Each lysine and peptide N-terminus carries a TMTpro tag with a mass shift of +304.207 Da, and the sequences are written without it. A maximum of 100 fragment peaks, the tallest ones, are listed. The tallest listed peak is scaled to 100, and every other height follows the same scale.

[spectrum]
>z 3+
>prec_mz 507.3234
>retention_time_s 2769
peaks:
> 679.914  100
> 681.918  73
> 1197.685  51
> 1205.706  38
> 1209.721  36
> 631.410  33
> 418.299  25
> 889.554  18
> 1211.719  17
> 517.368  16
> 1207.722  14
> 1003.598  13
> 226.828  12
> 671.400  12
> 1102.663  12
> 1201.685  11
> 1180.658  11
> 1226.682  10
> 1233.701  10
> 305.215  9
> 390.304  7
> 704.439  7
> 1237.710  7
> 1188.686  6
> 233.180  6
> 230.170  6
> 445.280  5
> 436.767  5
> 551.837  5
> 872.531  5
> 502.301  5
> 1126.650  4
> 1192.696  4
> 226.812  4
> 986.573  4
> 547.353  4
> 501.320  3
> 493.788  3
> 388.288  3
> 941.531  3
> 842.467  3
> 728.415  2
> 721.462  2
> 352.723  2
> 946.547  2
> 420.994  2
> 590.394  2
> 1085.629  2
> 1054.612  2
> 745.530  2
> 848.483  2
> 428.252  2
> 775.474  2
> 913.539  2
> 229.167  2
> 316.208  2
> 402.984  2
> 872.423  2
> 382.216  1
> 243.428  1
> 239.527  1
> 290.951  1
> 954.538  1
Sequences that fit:
* LVNPANKR, 0.99
Elemental formula: C55[13C]14H120N16[15N]4O17 | Calculated mass: 1518.9491 Da | Mass error: -0.5 ppm | Share of listed intensity explained: 28% | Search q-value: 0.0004 | Protein's organism: Bdellovibrio bacteriovorus | Precursor neutral mass: 1518.948 Da | Stretches of unproven order: P4-A5, K7-R8
Annotation: 305.215 -> intact tag, 352.723 -> y3-NH3^2, 390.304 -> a1, 418.299 -> b1, 436.767 -> y5-NH3^2, 445.280 -> y5^2, 493.788 -> y6-NH3^2, 501.320 -> parent-H2O^3, 502.301 -> y6^2, 517.368 -> b2, 551.837 -> y7^2, 590.394 -> y2-NH3, 631.410 -> b3, 704.439 -> y3-NH3, 721.462 -> y3, 775.474 -> y4-NH3, 872.531 -> y5-NH3, 889.554 -> y5, 913.539 -> b6, 986.573 -> y6-NH3, 1003.598 -> y6, 1085.629 -> y7-NH3, 1102.663 -> y7

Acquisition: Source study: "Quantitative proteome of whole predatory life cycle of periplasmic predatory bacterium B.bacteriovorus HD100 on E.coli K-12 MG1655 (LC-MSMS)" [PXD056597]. The sample was sourced from Bdellovibrio bacteriovorus HD100. Experimental condition: strain: HD100 and K-12 MG1655; material: cell pellet; genotype: wild type; medium: Ca/HEPES buffer. Enzyme used for proteolysis: trypsin. Acquired on Orbitrap Fusion Lumos.